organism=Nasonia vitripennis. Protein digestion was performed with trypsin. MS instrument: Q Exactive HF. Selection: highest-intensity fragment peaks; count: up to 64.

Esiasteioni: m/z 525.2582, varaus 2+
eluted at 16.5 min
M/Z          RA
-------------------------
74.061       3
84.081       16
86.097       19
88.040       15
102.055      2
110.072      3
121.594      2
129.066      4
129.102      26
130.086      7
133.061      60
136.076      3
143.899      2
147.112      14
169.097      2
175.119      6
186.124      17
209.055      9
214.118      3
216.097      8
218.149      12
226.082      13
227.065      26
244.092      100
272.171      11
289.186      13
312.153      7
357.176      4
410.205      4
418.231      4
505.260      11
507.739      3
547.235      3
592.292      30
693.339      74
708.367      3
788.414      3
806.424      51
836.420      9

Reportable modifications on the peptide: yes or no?
The answer is no.

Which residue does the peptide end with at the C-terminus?
Lysine (K)

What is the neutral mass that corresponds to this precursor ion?
1048.502 Da, the result of (m/z minus 1.00728) times 2.

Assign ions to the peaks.
147.112: y1, 218.149: y2, 289.186: y3, 418.231: y4, 505.260: y5, 592.292: y6, 693.339: y7, 806.424: y8, 244.092: b2, 357.176: b3, 129.102: y1-H2O, 130.086: y1-NH3, 788.414: y8-H2O, 226.082: b2-H2O, 227.065: b2-NH3, 88.040: a1, 216.097: a2, 74.061: Imm-T, 84.081: Imm-K-NH3, 86.097: Imm-L/I, 102.055: Imm-E

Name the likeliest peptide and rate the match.
DQLTSSEAAK - 0.99

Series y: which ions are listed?
y1, y2, y3, y4, y5, y6, y7 and y8.

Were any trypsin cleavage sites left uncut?
None present.